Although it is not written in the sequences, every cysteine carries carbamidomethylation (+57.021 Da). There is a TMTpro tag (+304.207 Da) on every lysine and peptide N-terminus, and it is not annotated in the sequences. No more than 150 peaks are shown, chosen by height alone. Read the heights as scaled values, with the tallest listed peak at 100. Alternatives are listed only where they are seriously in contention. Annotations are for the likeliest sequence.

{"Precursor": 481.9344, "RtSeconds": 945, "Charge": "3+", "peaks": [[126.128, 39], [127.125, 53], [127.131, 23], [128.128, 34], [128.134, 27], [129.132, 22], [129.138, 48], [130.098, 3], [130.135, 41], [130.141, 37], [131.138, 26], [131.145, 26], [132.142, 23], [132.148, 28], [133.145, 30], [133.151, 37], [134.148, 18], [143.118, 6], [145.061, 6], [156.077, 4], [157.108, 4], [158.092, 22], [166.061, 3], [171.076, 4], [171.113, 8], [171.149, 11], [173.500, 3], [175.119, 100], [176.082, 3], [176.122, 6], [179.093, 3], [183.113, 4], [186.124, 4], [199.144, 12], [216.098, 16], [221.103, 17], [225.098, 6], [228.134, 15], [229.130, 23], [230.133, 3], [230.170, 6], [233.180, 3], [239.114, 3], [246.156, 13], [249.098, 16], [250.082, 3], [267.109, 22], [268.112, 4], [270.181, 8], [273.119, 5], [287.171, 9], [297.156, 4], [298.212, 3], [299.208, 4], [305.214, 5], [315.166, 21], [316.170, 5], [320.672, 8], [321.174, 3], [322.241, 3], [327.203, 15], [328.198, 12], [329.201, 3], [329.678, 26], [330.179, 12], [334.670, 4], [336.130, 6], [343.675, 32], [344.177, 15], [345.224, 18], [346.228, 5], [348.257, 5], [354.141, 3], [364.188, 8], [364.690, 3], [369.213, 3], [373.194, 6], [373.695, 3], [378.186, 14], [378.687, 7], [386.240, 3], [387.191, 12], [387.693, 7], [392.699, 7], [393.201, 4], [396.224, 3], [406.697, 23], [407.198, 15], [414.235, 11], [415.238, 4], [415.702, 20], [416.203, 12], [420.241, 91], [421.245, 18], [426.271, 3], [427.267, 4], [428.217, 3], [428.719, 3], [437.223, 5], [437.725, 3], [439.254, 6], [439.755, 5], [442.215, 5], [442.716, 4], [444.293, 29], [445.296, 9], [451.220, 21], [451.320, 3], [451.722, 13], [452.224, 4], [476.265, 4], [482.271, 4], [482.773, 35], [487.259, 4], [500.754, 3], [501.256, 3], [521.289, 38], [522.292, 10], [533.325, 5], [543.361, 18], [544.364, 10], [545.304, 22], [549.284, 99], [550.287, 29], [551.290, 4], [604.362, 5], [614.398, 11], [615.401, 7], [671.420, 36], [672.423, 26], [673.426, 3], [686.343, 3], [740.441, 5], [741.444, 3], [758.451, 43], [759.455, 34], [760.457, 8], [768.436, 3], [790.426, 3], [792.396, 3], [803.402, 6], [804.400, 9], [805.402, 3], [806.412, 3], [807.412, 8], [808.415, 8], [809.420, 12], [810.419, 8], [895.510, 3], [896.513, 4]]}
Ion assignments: 175.119 = y1 +R, 246.156 = y2 +A, 345.224 = y3 +V, 444.293 = y4 +V, 543.361 = y5 +V, 614.398 = y6 +A, 671.420 = y7 +G, 758.451 = y8 +S, 895.510 = y9 +H, 420.241 = b1 +D, 549.284 = b2 +E, 686.343 = b3 +H, 343.675 = b3 2+, 387.191 = b4 2+ +S, 415.702 = b5 2+ +G, 451.220 = b6 2+ +A, 500.754 = b7 2+ +V, 157.108 = y1-H2O, 158.092 = y1-NH3, 229.130 = y2-NH3, 328.198 = y3-NH3, 427.267 = y4-NH3, 740.441 = y8-H2O, 439.254 = y9-H2O 2+, 334.670 = b3-H2O 2+, 378.186 = b4-H2O 2+, 406.697 = b5-H2O 2+, 442.215 = b6-H2O 2+, 521.289 = a2, 143.118 = int(AV-CO), 145.061 = int(SG), 171.113 = int(AV), 171.149 = int(VV-CO), 199.144 = int(VV), 216.098 = int(SGA), 225.098 = int(HS), 228.134 = int(GAV), 239.114 = int(EH-CO), 249.098 = int(EH-H2O), 267.109 = int(EH), 270.181 = int(AVV), 298.212 = int(VVV), 315.166 = int(SGAV), 327.203 = int(GAVV), 336.130 = int(EHS-H2O), 354.141 = int(EHS), 305.214 = tag ion, 126.128 = reporter, 127.125 = reporter, 127.131 = reporter, 128.128 = reporter, 128.134 = reporter, 129.132 = reporter, 129.138 = reporter, 130.135 = reporter, 130.141 = reporter, 131.138 = reporter, 131.145 = reporter, 132.142 = reporter, 132.148 = reporter, 133.145 = reporter, 133.151 = reporter, 134.148 = reporter, 176.122 = y1 13C, 230.133 = y2-NH3 13C, 268.112 = int(EH) 13C, 316.170 = int(SGAV) 13C, 329.201 = y3-NH3 13C, 344.177 = b3 2+ 13C, 346.228 = y3 13C, 378.687 = b4-H2O 2+ 13C, 387.693 = b4 2+ 13C, 407.198 = b5-H2O 2+ 13C, 416.203 = b5 2+ 13C, 421.245 = b1 13C, 439.755 = y9-H2O 2+ 13C, 442.716 = b6-H2O 2+ 13C, 445.296 = y4 13C, 451.722 = b6 2+ 13C, 452.224 = b6 2+ 13C2, 501.256 = b7 2+ 13C, 522.292 = a2 13C, 544.364 = y5 13C, 550.287 = b2 13C, 551.290 = b2 13C2, 615.401 = y6 13C, 672.423 = y7 13C, 673.426 = y7 13C2, 741.444 = y8-H2O 13C, 759.455 = y8 13C, 760.457 = y8 13C2, 896.513 = y9 13C
Peptide call: DEHSGAVVVAR 0.99
Modifications: only the fixed ones | Chemical formula: C55[13C]7H103N17[15N]2O20 | Calculated mass: 1442.7802 Da | Precursor error: +0.8 ppm | Cleavages seen: 10 of 10 | From protein: MAGUK p55 subfamily member 3 (Mpp3, O88954) | Taxon: Rattus norvegicus

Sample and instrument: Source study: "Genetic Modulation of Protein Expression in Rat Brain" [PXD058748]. The sample material stems from Rattus norvegicus. Sample conditions: material: whole brain. The protease here was trypsin. Mass spectrometer Orbitrap Fusion, fragmentation HCD.